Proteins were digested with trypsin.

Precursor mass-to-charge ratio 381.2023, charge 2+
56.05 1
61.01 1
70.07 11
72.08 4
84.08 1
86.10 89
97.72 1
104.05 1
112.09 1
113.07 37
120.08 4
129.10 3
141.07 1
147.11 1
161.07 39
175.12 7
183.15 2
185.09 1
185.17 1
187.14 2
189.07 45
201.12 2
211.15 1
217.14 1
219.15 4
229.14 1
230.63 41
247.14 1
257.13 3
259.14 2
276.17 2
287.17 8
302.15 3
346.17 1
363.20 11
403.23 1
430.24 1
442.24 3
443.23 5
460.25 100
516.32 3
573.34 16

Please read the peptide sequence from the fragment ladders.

The precursor at m/z 381.2023 with charge 2+ has a neutral mass of 760.390 Da.

y ions: C-terminus first, starting mass water plus a proton (19.018):
y1 175.12: +156.10 = R
y2 276.17: +101.05 = T
y3 363.20: +87.03 = S
y4 460.25: +97.05 = P
y5 573.34: +113.09 = L/I
How far from the last y ion to MH+? 188.06 = maybe G + M; order not shown

b series, read from the N-terminus, beginning at a proton (1.007):
b2 189.07: +188.06 = maybe G + M, or S + T; order not shown
b3 302.15: +113.08 = L/I

These steps get as far as (188.06 Da)LPSTR, leaving the gaps open. I and L are not distinguished.

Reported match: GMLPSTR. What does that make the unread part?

188.06 Da is GM, whose residues add up to 188.062.
Its calculated mass is 760.390 Da, and the precursor gives 760.390.

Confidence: 0.99
What each peak is: 175.12 y1, 276.17 y2, 363.20 y3, 460.25 y4, 230.63 y4++, 573.34 y5, 287.17 y5++, 189.07 b2, 302.15 b3, 259.14 y2-NH3, 346.17 y3-NH3, 442.24 y4-H2O, 443.23 y4-NH3, 161.07 a2, 183.15 int(LP-CO), 185.09 int(PS), 211.15 int(LP), 70.07 immonium P, 86.10 immonium L/I, 104.05 immonium M, 112.09 immonium R-NH3